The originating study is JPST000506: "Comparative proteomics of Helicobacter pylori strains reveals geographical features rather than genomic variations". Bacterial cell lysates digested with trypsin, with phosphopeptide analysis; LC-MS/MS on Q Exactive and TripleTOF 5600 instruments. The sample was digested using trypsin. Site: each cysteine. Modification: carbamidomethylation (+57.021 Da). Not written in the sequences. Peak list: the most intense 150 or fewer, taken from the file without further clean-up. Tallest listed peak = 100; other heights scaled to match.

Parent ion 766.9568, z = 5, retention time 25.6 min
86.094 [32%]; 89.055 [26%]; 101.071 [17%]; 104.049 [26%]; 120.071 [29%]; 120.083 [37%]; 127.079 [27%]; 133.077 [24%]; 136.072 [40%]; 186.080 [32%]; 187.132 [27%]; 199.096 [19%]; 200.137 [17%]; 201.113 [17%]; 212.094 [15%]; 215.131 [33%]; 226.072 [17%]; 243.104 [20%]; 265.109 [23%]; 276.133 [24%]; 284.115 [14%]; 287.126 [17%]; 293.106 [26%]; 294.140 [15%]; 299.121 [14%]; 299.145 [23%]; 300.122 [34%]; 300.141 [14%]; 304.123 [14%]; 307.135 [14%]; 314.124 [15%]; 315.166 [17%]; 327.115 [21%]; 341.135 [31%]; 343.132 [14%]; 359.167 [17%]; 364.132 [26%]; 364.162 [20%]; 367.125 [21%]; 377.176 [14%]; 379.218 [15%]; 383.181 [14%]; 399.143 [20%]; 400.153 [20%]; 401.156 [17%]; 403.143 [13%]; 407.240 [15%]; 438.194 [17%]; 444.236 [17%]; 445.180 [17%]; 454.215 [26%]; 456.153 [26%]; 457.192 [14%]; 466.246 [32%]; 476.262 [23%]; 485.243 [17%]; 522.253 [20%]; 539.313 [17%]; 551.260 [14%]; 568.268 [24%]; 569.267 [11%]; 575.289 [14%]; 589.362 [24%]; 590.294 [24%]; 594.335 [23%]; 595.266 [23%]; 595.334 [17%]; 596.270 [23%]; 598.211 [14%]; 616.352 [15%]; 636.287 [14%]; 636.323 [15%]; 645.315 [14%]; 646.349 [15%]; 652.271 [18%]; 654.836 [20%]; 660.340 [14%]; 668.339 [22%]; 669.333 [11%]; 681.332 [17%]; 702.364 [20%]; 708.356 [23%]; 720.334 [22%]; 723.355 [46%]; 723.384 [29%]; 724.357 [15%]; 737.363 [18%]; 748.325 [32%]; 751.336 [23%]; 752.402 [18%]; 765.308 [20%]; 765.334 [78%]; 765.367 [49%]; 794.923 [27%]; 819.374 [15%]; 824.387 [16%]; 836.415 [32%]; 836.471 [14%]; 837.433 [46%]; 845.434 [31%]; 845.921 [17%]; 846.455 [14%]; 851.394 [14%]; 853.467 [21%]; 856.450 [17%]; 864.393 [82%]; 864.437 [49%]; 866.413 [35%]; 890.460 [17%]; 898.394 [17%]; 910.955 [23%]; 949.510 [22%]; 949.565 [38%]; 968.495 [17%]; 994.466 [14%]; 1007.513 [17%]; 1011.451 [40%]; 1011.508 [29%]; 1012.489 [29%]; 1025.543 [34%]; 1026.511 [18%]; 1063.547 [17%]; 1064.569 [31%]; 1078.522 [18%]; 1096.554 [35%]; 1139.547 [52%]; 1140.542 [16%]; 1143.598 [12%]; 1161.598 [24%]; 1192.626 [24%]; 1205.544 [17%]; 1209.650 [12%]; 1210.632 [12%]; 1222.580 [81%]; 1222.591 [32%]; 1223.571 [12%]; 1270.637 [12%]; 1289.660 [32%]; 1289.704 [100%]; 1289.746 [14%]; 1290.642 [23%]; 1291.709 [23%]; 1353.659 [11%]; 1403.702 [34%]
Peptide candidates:
#1 IGVHDNEVFQTLYYEAMMTGQNPENLIEQYRK | probable
Elemental formula: C169H256N44O54S2 | Error: -15.7 ppm | Backbone bonds with an ion: 17 of 31 | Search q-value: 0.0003 | Organism: Helicobacter pylori | Neutral mass: 3829.748 Da
What each peak is: 86.094 -> Imm-L/I; 101.071 -> Imm-Q; 120.083 -> Imm-F; 383.181 -> b7 2+; 407.240 -> b4; 569.267 -> int. LYYE; 594.335 -> y4; 595.334 -> y4 13C; 636.323 -> b6; 668.339 -> b12-H2O 2+; 702.364 -> y11 2+; 723.384 -> y5; 748.325 -> b7-NH3; 794.923 -> y13 2+; 836.415 -> y14-H2O 2+; 836.471 -> y6; 845.434 -> y14 2+; 864.437 -> b8; 910.955 -> y15 2+; 949.565 -> y7; 994.466 -> b9-NH3; 1011.508 -> b9; 1139.547 -> b10; 1140.542 -> b10 13C; 1192.626 -> y9; 1205.544 -> b21-H2O 2+; 1222.580 -> b11-H2O; 1289.704 -> y10; 1353.659 -> b12; 1403.702 -> y11
Another precursor seems to contribute: SLNAGFFGGIQLAGDTYISTLR (3+, m/z 767.72): 315.166 -> b3; 590.294 -> b6; 737.363 -> b7; 1209.650 -> y11